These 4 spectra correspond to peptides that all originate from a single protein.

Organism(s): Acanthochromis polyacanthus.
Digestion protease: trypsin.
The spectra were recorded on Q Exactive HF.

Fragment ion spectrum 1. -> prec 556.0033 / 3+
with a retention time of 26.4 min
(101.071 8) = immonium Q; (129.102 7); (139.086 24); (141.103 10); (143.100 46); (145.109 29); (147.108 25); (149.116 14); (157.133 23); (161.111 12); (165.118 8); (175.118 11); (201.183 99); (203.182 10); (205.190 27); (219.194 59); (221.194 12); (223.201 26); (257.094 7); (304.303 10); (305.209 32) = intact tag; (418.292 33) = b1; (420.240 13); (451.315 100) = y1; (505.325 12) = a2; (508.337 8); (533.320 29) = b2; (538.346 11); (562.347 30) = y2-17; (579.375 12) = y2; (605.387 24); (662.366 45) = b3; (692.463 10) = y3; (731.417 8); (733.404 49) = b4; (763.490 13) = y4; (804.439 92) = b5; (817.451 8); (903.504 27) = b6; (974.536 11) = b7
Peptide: [iTRAQ8plex]-LDEAAVALQK[iTRAQ8plex] - 99%

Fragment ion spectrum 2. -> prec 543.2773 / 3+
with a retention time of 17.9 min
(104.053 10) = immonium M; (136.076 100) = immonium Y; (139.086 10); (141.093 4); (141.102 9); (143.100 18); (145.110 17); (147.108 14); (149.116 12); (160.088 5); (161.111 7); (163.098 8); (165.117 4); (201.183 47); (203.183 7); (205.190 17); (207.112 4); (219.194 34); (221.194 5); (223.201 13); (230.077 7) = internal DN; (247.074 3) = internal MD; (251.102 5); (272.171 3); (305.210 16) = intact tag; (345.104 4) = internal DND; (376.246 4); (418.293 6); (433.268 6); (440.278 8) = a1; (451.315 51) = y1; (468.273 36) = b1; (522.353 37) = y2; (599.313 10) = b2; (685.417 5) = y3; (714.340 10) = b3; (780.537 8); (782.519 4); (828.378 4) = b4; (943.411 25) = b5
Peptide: [iTRAQ8plex]-YMDNDYAK[iTRAQ8plex] - 99%

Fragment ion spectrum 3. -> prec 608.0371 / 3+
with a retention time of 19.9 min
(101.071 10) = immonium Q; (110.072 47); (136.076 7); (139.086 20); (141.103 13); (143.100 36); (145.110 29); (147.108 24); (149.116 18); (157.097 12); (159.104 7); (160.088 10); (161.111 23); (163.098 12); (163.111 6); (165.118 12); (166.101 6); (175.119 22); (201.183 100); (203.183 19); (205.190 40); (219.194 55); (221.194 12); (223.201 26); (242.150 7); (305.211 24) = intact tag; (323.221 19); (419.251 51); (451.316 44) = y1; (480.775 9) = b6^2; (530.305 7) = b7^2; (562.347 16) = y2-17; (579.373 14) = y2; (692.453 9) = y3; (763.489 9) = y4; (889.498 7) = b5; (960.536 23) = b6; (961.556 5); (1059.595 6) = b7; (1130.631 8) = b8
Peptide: [iTRAQ8plex]-RLDEAAVALQK[iTRAQ8plex] - 99%

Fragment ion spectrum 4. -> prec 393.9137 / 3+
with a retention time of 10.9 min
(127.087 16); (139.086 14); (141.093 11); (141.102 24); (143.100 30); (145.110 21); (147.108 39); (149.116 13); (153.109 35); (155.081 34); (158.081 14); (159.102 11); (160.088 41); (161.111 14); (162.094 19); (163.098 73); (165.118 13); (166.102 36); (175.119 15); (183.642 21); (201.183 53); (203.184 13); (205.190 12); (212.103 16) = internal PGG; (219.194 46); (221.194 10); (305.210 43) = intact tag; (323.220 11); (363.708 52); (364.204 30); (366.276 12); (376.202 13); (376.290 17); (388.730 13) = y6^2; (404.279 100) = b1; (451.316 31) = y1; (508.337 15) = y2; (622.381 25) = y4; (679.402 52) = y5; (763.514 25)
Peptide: [iTRAQ8plex]-VPGGGGK[iTRAQ8plex] - 99%

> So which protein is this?
Gamma-soluble NSF attachment protein (A0A3Q1GNK1).

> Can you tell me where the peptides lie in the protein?
RLDEAAVALQK (163-173), LDEAAVALQK (164-173), YMDNDYAK (255-262), VPGGGGK (269-275).

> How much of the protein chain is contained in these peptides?
Of the 305 residues in the protein, the peptides cover 26, or 9%.